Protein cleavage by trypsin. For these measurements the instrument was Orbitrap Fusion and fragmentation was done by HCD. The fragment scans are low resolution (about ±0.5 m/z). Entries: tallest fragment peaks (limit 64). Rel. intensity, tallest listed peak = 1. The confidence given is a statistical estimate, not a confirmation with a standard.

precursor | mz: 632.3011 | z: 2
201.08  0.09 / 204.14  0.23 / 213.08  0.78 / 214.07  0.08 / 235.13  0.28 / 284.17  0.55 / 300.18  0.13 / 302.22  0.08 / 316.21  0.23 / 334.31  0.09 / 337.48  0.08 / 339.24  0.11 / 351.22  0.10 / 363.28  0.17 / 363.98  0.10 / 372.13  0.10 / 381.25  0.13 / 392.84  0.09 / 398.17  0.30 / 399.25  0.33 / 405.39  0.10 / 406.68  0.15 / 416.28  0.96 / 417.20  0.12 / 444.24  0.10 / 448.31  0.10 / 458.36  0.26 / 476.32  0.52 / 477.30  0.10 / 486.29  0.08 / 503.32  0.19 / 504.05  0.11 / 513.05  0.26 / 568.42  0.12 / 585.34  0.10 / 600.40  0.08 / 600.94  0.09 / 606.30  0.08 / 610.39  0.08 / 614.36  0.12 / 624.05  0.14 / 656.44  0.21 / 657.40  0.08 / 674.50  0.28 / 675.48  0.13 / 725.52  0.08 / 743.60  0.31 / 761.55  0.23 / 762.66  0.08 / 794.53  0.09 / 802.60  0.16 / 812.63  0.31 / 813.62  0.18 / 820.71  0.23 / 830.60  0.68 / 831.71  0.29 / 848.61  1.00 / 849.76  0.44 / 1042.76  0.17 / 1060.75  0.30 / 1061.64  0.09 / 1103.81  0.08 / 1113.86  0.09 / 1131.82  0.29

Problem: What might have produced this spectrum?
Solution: HPVAAPTSSPDAN
Estimated probability: 99%
Alternatives: -

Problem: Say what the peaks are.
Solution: y(2) = 204.14, b(2) = 235.13, y(3)-NH3 = 302.22, b(3)-H2O = 316.21, b(3) = 334.31, y(4)-NH3 = 399.25, b(4) = 405.39, y(4) = 416.28, y(4)+i = 417.20, a(5) = 448.31, b(5)-H2O = 458.36, b(5) = 476.32, b(5)+i = 477.30, y(5)-NH3 = 486.29, y(5) = 503.32, b(7)-H2O = 656.44, b(7)-H2O+i = 657.40, b(7) = 674.50, b(7)+i = 675.48, b(8)-H2O = 743.60, b(8) = 761.55, b(8)+i = 762.66, b(9)-H2O = 830.60, b(9)-H2O+i = 831.71, b(9) = 848.61, b(9)+i = 849.76, b(11) = 1060.75, b(11)+i = 1061.64, b(12) = 1131.82